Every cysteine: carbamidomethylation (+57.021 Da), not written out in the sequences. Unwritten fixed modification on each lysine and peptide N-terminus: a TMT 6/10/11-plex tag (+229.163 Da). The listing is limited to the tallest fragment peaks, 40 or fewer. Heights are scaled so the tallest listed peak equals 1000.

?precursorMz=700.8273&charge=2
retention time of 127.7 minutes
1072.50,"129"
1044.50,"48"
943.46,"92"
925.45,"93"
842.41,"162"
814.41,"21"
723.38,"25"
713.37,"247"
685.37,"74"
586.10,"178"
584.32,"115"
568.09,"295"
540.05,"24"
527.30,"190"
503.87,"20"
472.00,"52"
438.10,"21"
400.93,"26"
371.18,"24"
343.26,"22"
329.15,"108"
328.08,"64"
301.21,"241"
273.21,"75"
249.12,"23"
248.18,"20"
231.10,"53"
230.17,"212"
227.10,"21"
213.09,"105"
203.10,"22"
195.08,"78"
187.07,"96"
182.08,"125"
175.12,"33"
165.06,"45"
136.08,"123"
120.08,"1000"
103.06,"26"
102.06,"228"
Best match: APEGEETEFY
Reliability: near certain
Monoisotopic mass: 1399.6346 Da | Matched intensity: 79% | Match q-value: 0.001 | From protein: DnaJ homolog subfamily C member 5 (Dnajc5, P60904) | Species: Mus musculus | Neutral mass: 1399.640 Da | Stretches of unproven order: P2-E3
Identified fragments:
120.08 imm(F)
713.37 b5+
301.21 b1+
102.06 imm(E)
230.17 intact tag
527.30 b3+
842.41 b6+
1072.50 b8+
182.08 y1+
136.08 imm(Y)
584.32 b4+
329.15 y2+
213.09 int. ET-H2O
187.07 int. EG
925.45 b7-H2O+
943.46 b7+
273.21 a1+
685.37 a5+
231.10 int. ET
1044.50 a8+
203.10 int. ET-CO
227.10 int. PE
814.41 a6+

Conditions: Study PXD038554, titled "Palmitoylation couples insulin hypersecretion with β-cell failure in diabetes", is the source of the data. The sample material stems from Mus musculus. Sample details: material: pancreatic islets; extract: acyl-RAC palmitoylated protein enrichment. Digestion enzyme: trypsin. Mass spectrometer: Q Exactive HF.